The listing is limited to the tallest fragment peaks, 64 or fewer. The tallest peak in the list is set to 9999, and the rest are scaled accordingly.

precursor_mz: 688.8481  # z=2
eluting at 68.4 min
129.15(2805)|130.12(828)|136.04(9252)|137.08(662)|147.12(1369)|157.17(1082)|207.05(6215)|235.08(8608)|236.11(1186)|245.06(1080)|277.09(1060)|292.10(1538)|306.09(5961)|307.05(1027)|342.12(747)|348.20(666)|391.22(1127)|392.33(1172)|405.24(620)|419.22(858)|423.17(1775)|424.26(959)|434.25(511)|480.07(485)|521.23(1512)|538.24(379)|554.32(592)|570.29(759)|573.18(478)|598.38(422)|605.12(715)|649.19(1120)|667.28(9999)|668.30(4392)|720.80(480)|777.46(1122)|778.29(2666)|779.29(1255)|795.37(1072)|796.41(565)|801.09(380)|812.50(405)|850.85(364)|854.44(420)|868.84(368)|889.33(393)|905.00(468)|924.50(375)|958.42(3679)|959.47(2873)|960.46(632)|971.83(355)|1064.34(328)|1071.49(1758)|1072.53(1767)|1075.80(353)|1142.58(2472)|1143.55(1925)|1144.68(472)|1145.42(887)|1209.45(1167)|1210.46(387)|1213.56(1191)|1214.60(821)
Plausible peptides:
1. YAALYQPFFEK, probability 99%
Formula: C69H93N13O17
Theoretical neutral mass: 1375.6812 Da
Precursor error: +0.3 ppm
Explained intensity: 65%
Precursor neutral mass: 1375.682 Da
Stretches of unproven order: F9-E10
Explained peaks: 129.15: y1-H2O, 147.12: y1, 207.05: a2, 235.08: b2, 306.09: b3, 391.22: a4, 405.24: y3-H2O, 419.22: b4, 423.17: y3, 554.32: a5, 570.29: y4, 598.38: y10-H2O 2+, 649.19: y5-H2O, 667.28: y5, 668.30: y5 13C, 778.29: y6-NH3, 779.29: y6-NH3 13C, 795.37: y6, 796.41: y6 13C, 958.42: y7, 959.47: y7 13C, 1071.49: y8, 1142.58: y9, 1143.55: y9 13C, 1213.56: y10, 1214.60: y10 13C

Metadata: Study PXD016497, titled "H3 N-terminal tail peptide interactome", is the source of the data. Organism: Xenopus laevis. Sample details: material: egg extract; extract: biotinylated H3.3 N-terminal tail peptide pull-down, streptavidin beads. Enzyme used for proteolysis: trypsin. Fragmentation: HCD; instrument: Orbitrap Fusion. Expect fragment mass errors of up to 0.5 m/z.